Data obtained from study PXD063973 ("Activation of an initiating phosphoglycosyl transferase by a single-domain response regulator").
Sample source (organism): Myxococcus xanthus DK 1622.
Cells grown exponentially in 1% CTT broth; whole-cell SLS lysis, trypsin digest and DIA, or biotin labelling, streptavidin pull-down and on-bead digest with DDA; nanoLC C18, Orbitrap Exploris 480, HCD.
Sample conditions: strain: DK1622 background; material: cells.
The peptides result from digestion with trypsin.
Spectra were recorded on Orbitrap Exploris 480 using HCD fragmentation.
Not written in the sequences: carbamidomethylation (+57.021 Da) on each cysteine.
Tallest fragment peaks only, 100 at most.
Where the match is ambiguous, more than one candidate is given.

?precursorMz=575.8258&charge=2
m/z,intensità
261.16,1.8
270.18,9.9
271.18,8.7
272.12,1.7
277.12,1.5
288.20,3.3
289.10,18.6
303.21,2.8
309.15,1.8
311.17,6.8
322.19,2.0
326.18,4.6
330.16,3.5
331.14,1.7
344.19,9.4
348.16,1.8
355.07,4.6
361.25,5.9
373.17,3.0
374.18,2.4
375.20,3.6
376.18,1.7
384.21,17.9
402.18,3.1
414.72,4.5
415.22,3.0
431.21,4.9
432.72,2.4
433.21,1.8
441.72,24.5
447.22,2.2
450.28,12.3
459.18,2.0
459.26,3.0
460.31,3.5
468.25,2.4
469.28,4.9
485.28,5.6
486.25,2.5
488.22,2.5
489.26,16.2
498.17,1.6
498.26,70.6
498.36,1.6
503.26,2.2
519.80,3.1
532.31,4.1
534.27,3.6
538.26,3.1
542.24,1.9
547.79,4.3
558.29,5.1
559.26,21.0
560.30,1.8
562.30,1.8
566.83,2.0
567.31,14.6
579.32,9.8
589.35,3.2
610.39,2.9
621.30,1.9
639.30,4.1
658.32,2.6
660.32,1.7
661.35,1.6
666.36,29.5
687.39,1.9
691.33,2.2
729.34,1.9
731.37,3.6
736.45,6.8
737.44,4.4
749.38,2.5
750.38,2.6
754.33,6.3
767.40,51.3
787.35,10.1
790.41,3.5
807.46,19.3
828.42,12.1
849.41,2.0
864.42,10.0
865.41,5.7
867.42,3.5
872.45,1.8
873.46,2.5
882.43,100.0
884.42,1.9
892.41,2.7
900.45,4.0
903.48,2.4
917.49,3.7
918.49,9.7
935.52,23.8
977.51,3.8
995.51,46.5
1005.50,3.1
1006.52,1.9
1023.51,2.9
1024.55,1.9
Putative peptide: SKQAFEVLTK, probability 0.99
Intensity explained: 15%; Backbone bonds with an ion: 8 of 9; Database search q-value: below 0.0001; Protein's organism: Myxococcus xanthus; Observed mass: 1149.637 Da
Ions assigned: 326.18 [b3-H2O], 344.19 [b3], 361.25 [y3], 415.22 [b4], 459.26 [y8-H2O++], 460.31 [y4], 532.31 [y9++], 562.30 [b5], 566.83 [precursor-H2O++], 567.31 [precursor-NH3++], 589.35 [y5], 691.33 [b6], 790.41 [b7], 807.46 [y7], 903.48 [b8], 917.49 [y8-H2O], 918.49 [y8-NH3], 935.52 [y8]